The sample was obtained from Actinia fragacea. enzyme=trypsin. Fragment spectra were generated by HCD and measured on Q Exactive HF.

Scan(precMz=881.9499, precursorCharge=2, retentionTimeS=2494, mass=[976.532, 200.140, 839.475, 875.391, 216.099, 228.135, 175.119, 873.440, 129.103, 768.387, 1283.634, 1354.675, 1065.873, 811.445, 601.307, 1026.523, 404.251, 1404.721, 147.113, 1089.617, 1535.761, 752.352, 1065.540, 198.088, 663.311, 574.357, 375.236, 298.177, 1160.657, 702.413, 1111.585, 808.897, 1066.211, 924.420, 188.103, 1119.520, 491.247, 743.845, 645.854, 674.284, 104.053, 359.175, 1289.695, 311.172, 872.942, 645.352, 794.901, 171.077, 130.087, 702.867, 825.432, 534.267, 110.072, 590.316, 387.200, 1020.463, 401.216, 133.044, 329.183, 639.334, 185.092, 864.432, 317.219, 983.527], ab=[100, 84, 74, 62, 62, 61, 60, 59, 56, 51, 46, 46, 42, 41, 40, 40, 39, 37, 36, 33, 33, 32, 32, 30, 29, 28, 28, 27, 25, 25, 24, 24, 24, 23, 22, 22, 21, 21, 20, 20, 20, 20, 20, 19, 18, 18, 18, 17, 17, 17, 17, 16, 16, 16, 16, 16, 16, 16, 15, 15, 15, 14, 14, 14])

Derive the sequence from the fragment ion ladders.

A precursor at m/z 881.9499 with charge 2+ means a neutral mass of 1761.885 Da.

Series: y; read from: C-terminus; start: water plus a proton (19.018):
y1 147.113: +128.095 = K
y3 317.219: +170.106 = tentatively A + V, or G + L/I, order unknown
y4 404.251: +87.032 = S
y6 574.357: +170.106 = tentatively A + V, or G + L/I, order unknown
y7 702.413: +128.056 = Q
y8 839.475: +137.062 = H
y9 976.532: +137.057 = H
y10 1089.617: +113.085 = L/I
y11 1160.657: +71.040 = A
y12 1289.695: +129.038 = E
y13 1404.721: +115.026 = D
y14 1535.761: +131.040 = M
Delta (MH+ - last y): 227.13 = tentatively A + R, or L/I + N, or Q + V, order unknown

Start at 1.007 (a proton) and follow the b series from the N-terminus:
b2 228.135: +227.128 = tentatively A + R, or L/I + N, or Q + V, order unknown
b3 359.175: +131.040 = M
b? 674.284: +315.109 = tentatively E + W, order unknown
b? 924.420: +250.136 = tentatively H + L/I, order unknown

Partial sequence: [227.128]MDEALHHQ[170.106]S[170.106]K. Mass does not tell L from I, so L stands for either.

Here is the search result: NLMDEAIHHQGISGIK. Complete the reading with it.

The gap of 227.128 is NL, calculated 227.127.
The gap of 170.106 is GI, calculated 170.106.
The gap of 170.106 is GI, calculated 170.106.
Calculated mass 1761.883 Da; observed 1761.885 Da.

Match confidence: very strong, 99%
Assigned peaks:
mz,ion
104.05,imm. M
110.07,imm. H
129.10,y1-H2O
130.09,y1-NH3
147.11,y1
200.14,a2
228.14,b2
317.22,y3
359.18,b3
404.25,y4
574.36,y6
645.35,y12^2
645.85,y12^2 iso1
674.28,b6
702.41,y7
702.87,y13^2
743.85,b14-NH3^2
752.35,b14^2
768.39,y14^2
808.90,b15^2
839.48,y8
872.94,precursor-H2O^2
873.44,precursor-NH3^2
924.42,b8
976.53,y9
1089.62,y10
1160.66,y11
1289.70,y12
1404.72,y13
1535.76,y14